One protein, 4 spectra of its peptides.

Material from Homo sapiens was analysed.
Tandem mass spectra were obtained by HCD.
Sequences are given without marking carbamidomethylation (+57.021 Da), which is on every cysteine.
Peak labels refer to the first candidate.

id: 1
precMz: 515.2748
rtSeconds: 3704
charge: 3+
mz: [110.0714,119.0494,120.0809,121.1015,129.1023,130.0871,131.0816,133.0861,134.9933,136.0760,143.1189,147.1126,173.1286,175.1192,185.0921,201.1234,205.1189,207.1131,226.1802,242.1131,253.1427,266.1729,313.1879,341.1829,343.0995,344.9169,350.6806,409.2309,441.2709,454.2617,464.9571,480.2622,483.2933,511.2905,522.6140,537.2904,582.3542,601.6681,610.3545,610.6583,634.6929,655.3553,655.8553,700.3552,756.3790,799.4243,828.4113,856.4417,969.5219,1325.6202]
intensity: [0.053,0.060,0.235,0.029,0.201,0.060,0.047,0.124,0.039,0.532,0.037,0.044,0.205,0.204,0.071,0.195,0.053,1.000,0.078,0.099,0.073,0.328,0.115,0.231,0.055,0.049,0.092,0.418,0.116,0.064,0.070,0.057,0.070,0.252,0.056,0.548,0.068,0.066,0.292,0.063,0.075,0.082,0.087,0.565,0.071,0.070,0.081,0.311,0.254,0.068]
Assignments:
175.1192  y1 +R
409.2309  y3 +PH
205.1189  y3²⁺
537.2904  y5 +GA
700.3552  y6 +Y
350.6806  y6²⁺
799.4243  y7 +V
856.4417  y8 +G
969.5219  y9 +I
655.3553  y13²⁺
207.1131  a2
185.0921  internal PS
242.1131  internal PSG
341.1829  internal PSGV
511.2905  internal PSGVIG
110.0714  imm H
120.0809  imm F
136.0760  imm Y
655.8553  y13²⁺ 13C
ID: SFPSGVIGVYGAPHR, probability 99%

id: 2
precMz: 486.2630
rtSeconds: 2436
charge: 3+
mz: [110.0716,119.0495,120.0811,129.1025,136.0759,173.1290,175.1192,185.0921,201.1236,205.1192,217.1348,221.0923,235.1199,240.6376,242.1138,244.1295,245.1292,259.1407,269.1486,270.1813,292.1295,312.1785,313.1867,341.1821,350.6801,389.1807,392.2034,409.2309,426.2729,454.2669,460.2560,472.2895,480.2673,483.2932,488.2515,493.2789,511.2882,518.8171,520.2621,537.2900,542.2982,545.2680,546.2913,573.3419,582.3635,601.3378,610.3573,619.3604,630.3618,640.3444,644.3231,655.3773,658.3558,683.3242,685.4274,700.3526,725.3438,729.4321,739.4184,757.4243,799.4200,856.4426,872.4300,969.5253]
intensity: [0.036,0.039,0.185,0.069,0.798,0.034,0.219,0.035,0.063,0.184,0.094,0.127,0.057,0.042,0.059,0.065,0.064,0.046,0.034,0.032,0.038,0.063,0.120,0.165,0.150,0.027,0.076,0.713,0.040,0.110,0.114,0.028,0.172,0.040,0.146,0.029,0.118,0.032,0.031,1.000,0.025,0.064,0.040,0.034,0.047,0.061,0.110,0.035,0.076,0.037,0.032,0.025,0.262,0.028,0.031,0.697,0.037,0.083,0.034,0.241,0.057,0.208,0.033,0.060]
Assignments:
175.1192  y1 +R
312.1785  y2 +H
409.2309  y3 +P
205.1192  y3²⁺
480.2673  y4 +A
240.6376  y4²⁺
537.2900  y5 +G
269.1486  y5²⁺
700.3526  y6 +Y
350.6801  y6²⁺
799.4200  y7 +V
856.4426  y8 +G
969.5253  y9 +I
245.1292  b2 +FP
389.1807  b4 +SG
488.2515  b5 +V
601.3378  b6 +I
658.3558  b7 +G
757.4243  b8 +V
392.2034  y3-NH3
520.2621  y5-NH3
683.3242  y6-NH3
640.3444  b7-H2O
739.4184  b8-H2O
217.1348  a2
460.2560  a5
573.3419  a6
630.3618  a7
729.4321  a8
185.0921  internal PS
221.0923  internal YG
235.1199  internal PH
242.1138  internal PSG
244.1295  internal SGV
270.1813  internal GVI
292.1295  internal YGA
341.1821  internal PSGV
454.2669  internal PSGVI
511.2882  internal PSGVIG
110.0716  imm H
120.0811  imm F
136.0759  imm Y
ID: FPSGVIGVYGAPHR, probability 99%

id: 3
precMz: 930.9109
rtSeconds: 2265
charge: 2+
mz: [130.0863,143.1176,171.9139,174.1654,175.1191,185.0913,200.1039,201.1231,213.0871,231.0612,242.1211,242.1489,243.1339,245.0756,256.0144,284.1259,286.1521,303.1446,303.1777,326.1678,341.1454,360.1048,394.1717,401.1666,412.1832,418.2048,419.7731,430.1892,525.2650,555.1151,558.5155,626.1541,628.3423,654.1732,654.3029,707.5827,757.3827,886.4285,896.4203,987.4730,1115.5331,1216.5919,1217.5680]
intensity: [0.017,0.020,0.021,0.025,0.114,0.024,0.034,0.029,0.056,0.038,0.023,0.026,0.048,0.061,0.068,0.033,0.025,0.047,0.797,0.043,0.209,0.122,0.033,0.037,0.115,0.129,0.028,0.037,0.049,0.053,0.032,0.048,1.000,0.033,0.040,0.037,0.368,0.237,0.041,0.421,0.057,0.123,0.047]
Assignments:
175.1191  y1 +R
303.1777  y2 +Q
418.2048  y3 +D
628.3423  y5 +PL
757.3827  y6 +E
886.4285  y7 +E
987.4730  y8 +T
1115.5331  y9 +Q
1216.5919  y10 +T
401.1666  b4
286.1521  y2-NH3
143.1176  a2
231.0612  internal DD
245.0756  internal DE
360.1048  internal DDE
ID: VADDEDTQTEEPLDQR, probability 99%

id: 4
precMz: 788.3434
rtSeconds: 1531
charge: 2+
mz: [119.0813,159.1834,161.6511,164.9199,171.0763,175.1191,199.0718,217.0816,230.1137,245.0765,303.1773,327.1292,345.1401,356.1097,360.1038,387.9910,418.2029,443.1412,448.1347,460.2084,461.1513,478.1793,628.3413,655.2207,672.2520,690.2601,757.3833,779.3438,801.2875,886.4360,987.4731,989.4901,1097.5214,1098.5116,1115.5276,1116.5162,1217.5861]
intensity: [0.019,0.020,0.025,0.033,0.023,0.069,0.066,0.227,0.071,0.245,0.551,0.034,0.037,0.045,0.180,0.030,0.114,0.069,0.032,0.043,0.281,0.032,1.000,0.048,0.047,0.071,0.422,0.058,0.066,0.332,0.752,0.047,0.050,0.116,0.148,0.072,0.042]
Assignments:
175.1191  y1 +R
303.1773  y2 +Q
418.2029  y3 +D
628.3413  y5 +PL
757.3833  y6 +E
987.4731  y8 +TE
1115.5276  y9 +Q
245.0765  b2 +DE
360.1038  b3 +D
461.1513  b4 +T
690.2601  b6 +QT
1097.5214  y9-H2O
1098.5116  y9-NH3
443.1412  b4-H2O
672.2520  b6-H2O
801.2875  b7-H2O
217.0816  a2
779.3438  p-H2O²⁺
230.1137  internal TQ
327.1292  internal DTQ-H2O
345.1401  internal DTQ
ID: DEDTQTEEPLDQR, probability 99%

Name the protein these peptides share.
Doublecortin domain-containing protein 2B (DCDC2B, A2VCK2).

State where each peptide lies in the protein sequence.
SFPSGVIGVYGAPHR (280-294), FPSGVIGVYGAPHR (281-294), VADDEDTQTEEPLDQR (304-319), DEDTQTEEPLDQR (307-319).

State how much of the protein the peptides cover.
The sequence coverage is 31 of 349 residues, equal to 9%.